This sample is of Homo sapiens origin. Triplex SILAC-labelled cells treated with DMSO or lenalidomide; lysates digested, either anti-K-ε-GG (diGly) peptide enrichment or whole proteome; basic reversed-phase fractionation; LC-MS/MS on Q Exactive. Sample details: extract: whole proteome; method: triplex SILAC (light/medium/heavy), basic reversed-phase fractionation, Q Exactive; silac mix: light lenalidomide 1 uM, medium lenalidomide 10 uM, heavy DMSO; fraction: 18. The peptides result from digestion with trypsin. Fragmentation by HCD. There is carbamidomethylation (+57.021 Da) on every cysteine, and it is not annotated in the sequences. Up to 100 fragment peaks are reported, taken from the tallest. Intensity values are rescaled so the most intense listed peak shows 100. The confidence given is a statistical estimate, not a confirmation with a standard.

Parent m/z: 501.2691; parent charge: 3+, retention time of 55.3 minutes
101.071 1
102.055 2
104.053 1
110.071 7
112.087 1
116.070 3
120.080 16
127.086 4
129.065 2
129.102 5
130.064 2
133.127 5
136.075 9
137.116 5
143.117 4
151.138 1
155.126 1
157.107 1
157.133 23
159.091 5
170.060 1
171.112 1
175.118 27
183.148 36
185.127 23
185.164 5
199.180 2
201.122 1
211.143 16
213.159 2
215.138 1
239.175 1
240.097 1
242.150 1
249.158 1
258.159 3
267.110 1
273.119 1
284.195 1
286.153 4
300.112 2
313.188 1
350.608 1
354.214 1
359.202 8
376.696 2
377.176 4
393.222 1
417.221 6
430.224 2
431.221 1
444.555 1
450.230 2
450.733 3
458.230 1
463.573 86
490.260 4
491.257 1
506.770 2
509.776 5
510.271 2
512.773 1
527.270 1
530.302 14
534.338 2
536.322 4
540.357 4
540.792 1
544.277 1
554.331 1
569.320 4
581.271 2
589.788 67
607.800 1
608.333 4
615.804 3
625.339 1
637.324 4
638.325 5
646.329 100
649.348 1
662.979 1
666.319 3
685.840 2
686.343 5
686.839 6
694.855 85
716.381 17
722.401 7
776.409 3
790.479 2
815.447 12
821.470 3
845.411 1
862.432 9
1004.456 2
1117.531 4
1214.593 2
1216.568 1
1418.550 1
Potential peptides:
1. LPLCRPQFLSDR - 0.99
Modified residues: only the fixed ones; Formula: C66H108N20O18S; Precursor mass error: -1.1 ppm; Cleavages seen: 9 of 11; Protein: Kelch-like protein 18 (KLHL18, O94889); Protein's organism: Homo sapiens; Precursor neutral mass: 1500.785 Da; Residues the ladder does not order: P6-Q7, S10-D11
Peaks accounted for: imm. Q = 101.07; imm. R-NH3 = 112.09; imm. F = 120.08; y1-H2O = 157.11; y1 = 175.12; a2 = 183.15; internal-LS = 201.12; b2 = 211.14; y2-NH3 = 273.12; y3 = 377.18; internal-LCR = 430.22; y10^3+ = 431.22; y11^3+ = 463.57; y4 = 490.26; b8^2+ = 506.77; y8^2+ = 509.78; internal-PLCR = 527.27; y9-NH3^2+ = 581.27; y9^2+ = 589.79; y5 = 637.32; y10^2+ = 646.33; y11-NH3^2+ = 686.34; y11-NH3^2+ isotope = 686.84; y11^2+ = 694.86; y7-NH3 = 845.41; y7 = 862.43
Probable second peptide in the scan: AIVWLQNR, 2+, precursor 500.29. Ions: b2 = 185.13; b3 = 284.20; y3 = 417.22; y4 = 530.30; y5 = 716.38; y6 = 815.45